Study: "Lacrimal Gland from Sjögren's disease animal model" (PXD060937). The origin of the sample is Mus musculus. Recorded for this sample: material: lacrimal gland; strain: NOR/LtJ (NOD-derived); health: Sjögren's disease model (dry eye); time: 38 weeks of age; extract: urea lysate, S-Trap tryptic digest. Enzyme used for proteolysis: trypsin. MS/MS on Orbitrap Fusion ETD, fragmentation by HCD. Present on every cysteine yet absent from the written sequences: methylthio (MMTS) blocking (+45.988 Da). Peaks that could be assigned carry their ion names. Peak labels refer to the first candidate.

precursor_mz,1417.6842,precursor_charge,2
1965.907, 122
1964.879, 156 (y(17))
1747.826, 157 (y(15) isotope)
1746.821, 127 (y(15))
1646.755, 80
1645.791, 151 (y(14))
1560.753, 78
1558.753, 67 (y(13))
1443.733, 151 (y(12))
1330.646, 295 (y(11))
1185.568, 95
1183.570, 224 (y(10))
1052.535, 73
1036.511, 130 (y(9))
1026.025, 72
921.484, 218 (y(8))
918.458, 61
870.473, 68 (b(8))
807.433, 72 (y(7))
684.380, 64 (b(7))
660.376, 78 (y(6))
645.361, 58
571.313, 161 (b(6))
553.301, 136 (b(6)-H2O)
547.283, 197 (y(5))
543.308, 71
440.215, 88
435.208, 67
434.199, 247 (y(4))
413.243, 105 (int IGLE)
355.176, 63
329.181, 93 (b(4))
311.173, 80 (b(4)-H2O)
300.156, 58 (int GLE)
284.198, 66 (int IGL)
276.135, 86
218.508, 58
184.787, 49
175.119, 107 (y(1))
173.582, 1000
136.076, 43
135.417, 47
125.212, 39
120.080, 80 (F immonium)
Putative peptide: SAIGLELWSMTSDIFFDNFIISGDR
Confidence in the match: very strong
Monoisotopic mass: 2833.3633 Da | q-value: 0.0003 | Species: Mus musculus | Precursor neutral mass: 2833.354 Da | Order not shown by the fragments: S1-G4, L5-E6, S9-M10, S22-D24